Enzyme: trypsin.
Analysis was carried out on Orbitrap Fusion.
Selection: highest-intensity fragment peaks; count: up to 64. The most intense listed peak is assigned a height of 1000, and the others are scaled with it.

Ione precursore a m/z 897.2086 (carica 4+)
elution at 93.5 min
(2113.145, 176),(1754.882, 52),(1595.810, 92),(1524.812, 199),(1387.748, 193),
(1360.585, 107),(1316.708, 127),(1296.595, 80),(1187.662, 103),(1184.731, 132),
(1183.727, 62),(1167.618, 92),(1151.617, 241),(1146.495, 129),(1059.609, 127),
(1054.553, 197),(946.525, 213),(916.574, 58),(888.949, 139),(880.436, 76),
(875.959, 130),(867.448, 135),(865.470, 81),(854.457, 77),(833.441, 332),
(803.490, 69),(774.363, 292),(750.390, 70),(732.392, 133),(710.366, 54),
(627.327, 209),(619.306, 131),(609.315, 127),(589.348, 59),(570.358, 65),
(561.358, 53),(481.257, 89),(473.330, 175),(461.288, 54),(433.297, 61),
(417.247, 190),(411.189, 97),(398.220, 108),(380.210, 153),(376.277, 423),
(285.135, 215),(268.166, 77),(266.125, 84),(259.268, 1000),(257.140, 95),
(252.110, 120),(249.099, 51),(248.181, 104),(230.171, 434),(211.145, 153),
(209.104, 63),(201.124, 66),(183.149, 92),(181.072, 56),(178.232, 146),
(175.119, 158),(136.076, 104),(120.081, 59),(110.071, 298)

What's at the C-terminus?
Arginine, written R.

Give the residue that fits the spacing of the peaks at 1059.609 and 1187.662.
The gap is 128.053, which matches glutamine (Q), residue mass 128.059.

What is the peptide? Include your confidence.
{"HFITQM[+15.9949]AEDGVDIPLIHQHAEQLITLSDLER": "99%"}

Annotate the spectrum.
y1 at 175.12, y3 at 417.25, y5 at 619.31, y6 at 732.39, y7 at 833.44, y8 at 946.53, y9 at 1059.61, y10 at 1187.66, y11 at 1316.71, y12 at 1387.75, y13 at 1524.81, y18 at 2113.15, b2 at 285.14, b3 at 398.22, b5 at 627.33, b6 at 774.36, b10 at 1146.50, b12 at 1360.59, b3-H2O at 380.21, b4-H2O at 481.26, b5-H2O at 609.32, b6-CH4SO at 710.37, b12-CH4SO at 1296.60, a2 at 257.14, int IP-CO at 183.15, int LS at 201.12, int HA at 209.10, int IP at 211.15, int HQ at 266.13, int PLIH at 461.29, int PLIHQ at 589.35, immonium H at 110.07, immonium F at 120.08

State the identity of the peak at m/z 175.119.
m/z 175.119 is y1: the last residue (R), charge 1+.

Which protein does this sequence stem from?
Putative endonuclease MutS2 (mutSB, P94545), residues 104 to 134.

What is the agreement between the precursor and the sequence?
Calc. m/z 897.2056, error +3.3 ppm.

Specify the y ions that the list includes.
y1, y3, y5, y6, y7, y8, y9, y10, y11, y12, y13 and y18.